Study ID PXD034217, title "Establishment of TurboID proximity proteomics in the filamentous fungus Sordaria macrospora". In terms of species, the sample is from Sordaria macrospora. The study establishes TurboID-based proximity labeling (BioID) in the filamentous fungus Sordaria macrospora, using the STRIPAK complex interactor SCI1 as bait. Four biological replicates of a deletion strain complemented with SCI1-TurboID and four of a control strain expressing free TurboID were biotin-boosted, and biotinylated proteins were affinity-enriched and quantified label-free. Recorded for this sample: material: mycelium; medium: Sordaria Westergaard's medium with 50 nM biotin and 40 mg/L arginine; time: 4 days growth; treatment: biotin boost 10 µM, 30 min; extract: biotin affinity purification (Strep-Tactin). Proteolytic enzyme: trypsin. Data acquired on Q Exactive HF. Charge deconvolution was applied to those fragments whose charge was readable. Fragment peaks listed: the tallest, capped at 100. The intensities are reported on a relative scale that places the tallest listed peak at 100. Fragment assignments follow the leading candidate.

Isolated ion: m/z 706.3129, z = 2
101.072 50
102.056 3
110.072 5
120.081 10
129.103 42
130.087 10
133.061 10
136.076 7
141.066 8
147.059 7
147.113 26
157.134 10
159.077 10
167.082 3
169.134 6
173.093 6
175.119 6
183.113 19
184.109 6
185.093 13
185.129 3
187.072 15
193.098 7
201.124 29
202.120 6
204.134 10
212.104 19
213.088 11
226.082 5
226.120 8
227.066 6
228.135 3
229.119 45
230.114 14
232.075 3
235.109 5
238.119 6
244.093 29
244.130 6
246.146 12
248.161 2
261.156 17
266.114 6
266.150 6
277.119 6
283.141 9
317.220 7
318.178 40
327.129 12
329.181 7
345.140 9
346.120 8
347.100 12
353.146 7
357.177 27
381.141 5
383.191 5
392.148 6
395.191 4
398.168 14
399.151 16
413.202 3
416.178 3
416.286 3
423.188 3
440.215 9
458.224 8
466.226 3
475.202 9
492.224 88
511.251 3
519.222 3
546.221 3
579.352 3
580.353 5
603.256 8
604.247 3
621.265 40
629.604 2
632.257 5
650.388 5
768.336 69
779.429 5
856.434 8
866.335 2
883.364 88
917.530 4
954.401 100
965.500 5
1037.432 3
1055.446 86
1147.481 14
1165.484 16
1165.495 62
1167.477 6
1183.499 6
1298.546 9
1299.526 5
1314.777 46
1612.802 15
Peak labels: 147.113 (y_1), 261.156 (y_2), 318.178 (y_3), 492.224 (y_4), 621.265 (y_5), 768.336 (y_6), 883.364 (y_7), 954.401 (y_8), 1055.446 (y_9), 1183.499 (y_10), 229.119 (b_2), 357.177 (b_3), 458.224 (b_4), 129.103 (y_1-H2O), 130.087 (y_1-NH3), 244.130 (y_2-NH3), 475.202 (y_4-NH3), 603.256 (y_5-H2O), 604.247 (y_5-NH3), 866.335 (y_7-NH3), 1037.432 (y_9-H2O), 519.222 (y_9-H2O++), 1165.495 (y_10-H2O), 440.215 (b_4-H2O), 511.251 (b_5-H2O), 201.124 (a_2), 329.181 (a_3), 159.077 (internal AD-CO), 173.093 (internal TA), 187.072 (internal AD), 202.120 (internal QT-CO), 212.104 (internal QT-H2O), 230.114 (internal QT), 232.075 (internal C[Propionamide]G), 244.093 (internal DQ), 277.119 (internal FE), 327.129 (internal DQT-H2O), 345.140 (internal DQT), 346.120 (internal C[Propionamide]GN), 392.148 (internal DFE), 416.178 (internal DQTA), 101.072 (imm Q), 102.056 (imm E), 120.081 (imm F)
Proposed sequence: LDQTADFEC[Propionamide]GNK
Reliability: high
Modified residues: propionamide on C9; Chemical formula: C58H90N16O23S; Precursor error: +1.9 ppm; Bond coverage: 10 of 11; Protein match: ATP citrate synthase (acl2, A0A8S8ZNP2); Taxon: Sordaria macrospora; Observed mass: 1410.611 Da; Order taken from the database: L1-D2